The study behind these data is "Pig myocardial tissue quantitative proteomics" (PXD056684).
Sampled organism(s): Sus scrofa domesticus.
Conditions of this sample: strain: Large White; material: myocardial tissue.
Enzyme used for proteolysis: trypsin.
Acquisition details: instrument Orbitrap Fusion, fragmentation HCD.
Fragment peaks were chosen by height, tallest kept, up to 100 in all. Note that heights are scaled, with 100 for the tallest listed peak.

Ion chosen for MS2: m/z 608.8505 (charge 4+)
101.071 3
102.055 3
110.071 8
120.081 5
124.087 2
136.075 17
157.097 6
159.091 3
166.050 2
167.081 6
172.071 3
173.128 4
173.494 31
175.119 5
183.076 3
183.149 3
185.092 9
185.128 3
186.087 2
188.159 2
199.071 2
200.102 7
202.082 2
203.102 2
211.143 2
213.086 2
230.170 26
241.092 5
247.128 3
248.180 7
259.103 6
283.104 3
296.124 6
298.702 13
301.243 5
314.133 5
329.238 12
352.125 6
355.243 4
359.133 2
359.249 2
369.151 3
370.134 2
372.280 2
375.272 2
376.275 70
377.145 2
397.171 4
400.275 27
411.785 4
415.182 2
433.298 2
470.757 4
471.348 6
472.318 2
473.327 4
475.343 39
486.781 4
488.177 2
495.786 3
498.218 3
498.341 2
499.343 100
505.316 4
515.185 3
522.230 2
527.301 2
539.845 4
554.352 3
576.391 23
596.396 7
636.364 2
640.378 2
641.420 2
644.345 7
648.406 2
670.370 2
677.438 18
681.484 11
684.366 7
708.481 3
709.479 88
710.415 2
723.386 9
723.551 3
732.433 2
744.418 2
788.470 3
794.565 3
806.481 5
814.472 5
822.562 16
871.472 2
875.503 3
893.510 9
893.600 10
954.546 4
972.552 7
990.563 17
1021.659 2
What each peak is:
  376.275 y1
  475.343 y2
  576.391 y3
  677.438 y4
  806.481 y5
  893.510 y6
  990.563 y7
  495.786 y7²⁺
  329.238 b1
  400.275 b2
  499.343 b3
  596.396 b4
  709.479 b5
  822.562 b6
  893.600 b7
  1021.659 b8
  359.249 y1-NH3
  788.470 y5-H2O
  875.503 y6-H2O
  972.552 y7-H2O
  486.781 y7-H2O²⁺
  301.243 a1
  372.280 a2
  471.348 a3
  681.484 a5
  794.565 a6
  157.097 int. PS-CO
  167.081 int. PS-H2O
  172.071 int. GN
  183.149 int. PL-CO
  185.092 int. PS
  185.128 int. IA
  186.087 int. QG
  200.102 int. AQ
  202.082 int. NS
  203.102 int. TT
  211.143 int. PL
  241.092 int. GNS-H2O
  259.103 int. GNS
  296.124 int. PSE-H2O
  314.133 int. PSE
  415.182 int. PSET
  101.071 Q immonium
  102.055 E immonium
  136.075 Y immonium
  230.170 whole tag
Hits:
1. [TMT6plex]-VAVPLIAQGNSYPSETTVK[TMT6plex] [0.99]
Modified residues: a TMT 6/10/11-plex tag on the N-terminus and a TMT 6/10/11-plex tag on K19; Formula: C104[13C]8H184N24[15N]2O33; Theoretical neutral mass: 2431.3728 Da; Mass error: +0.0 ppm; Explained intensity: 74%; Cleavages seen: 15 of 18; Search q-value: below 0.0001; Observed mass: 2431.373 Da; Order taken from the database: G9-Y12